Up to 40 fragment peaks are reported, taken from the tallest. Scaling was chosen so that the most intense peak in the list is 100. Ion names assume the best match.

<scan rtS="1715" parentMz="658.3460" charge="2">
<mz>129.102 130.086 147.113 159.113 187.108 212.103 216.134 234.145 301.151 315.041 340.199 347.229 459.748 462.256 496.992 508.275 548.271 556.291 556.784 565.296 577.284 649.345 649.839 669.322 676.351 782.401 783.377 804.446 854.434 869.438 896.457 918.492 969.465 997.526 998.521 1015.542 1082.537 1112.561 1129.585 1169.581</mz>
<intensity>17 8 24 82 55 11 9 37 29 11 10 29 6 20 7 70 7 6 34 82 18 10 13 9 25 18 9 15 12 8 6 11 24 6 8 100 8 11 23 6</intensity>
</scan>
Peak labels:
| m/z | ion |
|---|---|
| 147.113 | y1 |
| 234.145 | y2 |
| 347.229 | y3 |
| 462.256 | y4 |
| 577.284 | y5 |
| 676.351 | y6 |
| 804.446 | y7 |
| 918.492 | y8 |
| 459.748 | y8^2 |
| 1015.542 | y9 |
| 508.275 | y9^2 |
| 1129.585 | y10 |
| 565.296 | y10^2 |
| 187.108 | b2 |
| 301.151 | b3 |
| 854.434 | b8 |
| 969.465 | b9 |
| 1169.581 | b11 |
| 129.102 | y1-H2O |
| 130.086 | y1-NH3 |
| 216.134 | y2-H2O |
| 997.526 | y9-H2O |
| 998.521 | y9-NH3 |
| 1112.561 | y10-NH3 |
| 556.291 | y10-H2O^2 |
| 556.784 | y10-NH3^2 |
| 159.113 | a2 |
| 649.345 | p-H2O^2 |
| 649.839 | p-NH3^2 |
| 212.103 | internal NP |
| 340.199 | internal PNK |
| 669.322 | internal PNKVDD |
Top hit: SVNPNKVDDLSK, confident
Elemental formula: C55H94N16O21 | Precursor mass error: -0.4 ppm | Share of listed intensity explained: 92% | Cleavages seen: 10 of 11 | Source protein: Gastrokine-1 (GKN1, Q9NS71) | Position in protein: 122-133 | Organism: Homo sapiens | Observed mass: 1314.677 Da

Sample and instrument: Sample origin: Homo sapiens. How were the ions fragmented? By HCD.